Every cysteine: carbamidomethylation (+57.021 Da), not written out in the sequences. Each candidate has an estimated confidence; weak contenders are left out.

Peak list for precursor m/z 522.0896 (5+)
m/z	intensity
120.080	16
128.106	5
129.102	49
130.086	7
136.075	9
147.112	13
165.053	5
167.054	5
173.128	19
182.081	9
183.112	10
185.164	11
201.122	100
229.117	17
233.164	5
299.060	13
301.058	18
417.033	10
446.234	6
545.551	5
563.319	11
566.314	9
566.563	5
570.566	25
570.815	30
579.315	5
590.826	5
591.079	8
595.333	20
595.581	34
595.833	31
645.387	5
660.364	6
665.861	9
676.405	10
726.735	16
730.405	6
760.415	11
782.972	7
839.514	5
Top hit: DLVTSLKDYIKAEEDKLEQIKK
Estimated probability: 90%
Could also be: none found
Chemical formula: C116H196N28O39; Calculated mass: 2605.4214 Da; Precursor mass error: -3.8 ppm; Explained intensity: 40%; Neutral mass: 2605.412 Da
Peaks accounted for:
129.102 → y1-H2O
130.086 → y1-NH3
136.075 → imm. Y
147.112 → y1
201.122 → a2
229.117 → b2
645.387 → y5
665.861 → y11++
726.735 → y18+++
760.415 → y19+++

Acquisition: This sample is of Homo sapiens origin. Experimental condition: extract: whole proteome; method: triplex SILAC (light/medium/heavy), basic reversed-phase fractionation, Q Exactive; silac mix: light lenalidomide 1 uM, medium lenalidomide 10 uM, heavy DMSO; fraction: 19. The peptides result from digestion with trypsin. Fragmentation used: HCD.